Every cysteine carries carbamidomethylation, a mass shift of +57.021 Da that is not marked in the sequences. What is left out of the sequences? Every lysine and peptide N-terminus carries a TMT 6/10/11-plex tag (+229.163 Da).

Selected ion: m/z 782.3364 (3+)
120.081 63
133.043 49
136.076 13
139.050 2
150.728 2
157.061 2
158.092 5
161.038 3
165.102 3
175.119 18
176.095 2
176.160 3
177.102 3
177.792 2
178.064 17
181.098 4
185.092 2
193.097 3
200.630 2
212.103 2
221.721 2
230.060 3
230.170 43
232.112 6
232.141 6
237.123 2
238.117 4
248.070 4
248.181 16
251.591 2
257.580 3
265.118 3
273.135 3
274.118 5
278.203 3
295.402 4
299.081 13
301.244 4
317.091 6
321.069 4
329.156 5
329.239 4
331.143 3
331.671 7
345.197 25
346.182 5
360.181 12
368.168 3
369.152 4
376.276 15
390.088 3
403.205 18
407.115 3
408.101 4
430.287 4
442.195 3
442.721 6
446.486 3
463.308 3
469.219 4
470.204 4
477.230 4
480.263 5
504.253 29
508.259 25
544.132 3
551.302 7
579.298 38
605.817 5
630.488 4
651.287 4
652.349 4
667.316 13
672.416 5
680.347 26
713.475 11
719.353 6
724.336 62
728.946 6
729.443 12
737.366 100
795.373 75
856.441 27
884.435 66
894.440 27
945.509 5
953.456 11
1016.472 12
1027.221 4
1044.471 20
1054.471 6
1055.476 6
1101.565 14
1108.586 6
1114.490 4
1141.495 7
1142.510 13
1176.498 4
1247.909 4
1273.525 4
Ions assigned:
  175.119 y1
  232.141 y2
  346.182 y3
  403.205 y4
  504.253 y5
  667.316 y6
  724.336 y7
  795.373 y8
  894.440 y9
  1054.471 y10
  1141.495 y11
  345.197 b1
  508.259 b2
  579.298 b3
  680.347 b4
  737.366 b5
  884.435 b6
  1044.471 b7
  158.092 y1-NH3
  329.156 y3-NH3
  719.353 b5-H2O
  1273.525 b9-H2O
  480.263 a2
  551.302 a3
  652.349 a4
  856.441 a6
  1016.472 a7
  230.060 int(CS-H2O)
  237.123 int(YT-CO)
  248.070 int(CS)
  265.118 int(YT)
  321.069 int(CC)
  331.143 int(CVA)
  390.088 int(CCS-H2O)
  408.101 int(CCS)
  120.081 immonium F
  133.043 immonium C(cam)
  136.076 immonium Y
  230.170 cleaved tag
  1055.476 y10 isotope
Leading candidate: DYATGFCCSCVAGYTGNGR - confident
Formula: C94[13C]4H146N27[15N]O33S3
Theoretical neutral mass: 2343.9874 Da
Mass error: -0.0 ppm
Intensity explained: 73%
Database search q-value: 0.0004
Source protein: Nidogen-1 (NID1, P14543)
Precursor neutral mass: 2343.987 Da

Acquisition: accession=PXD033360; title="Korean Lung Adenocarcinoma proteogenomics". Organism of origin: Homo sapiens. Proteolysis: trypsin. Fragmentation: HCD; instrument: Q Exactive.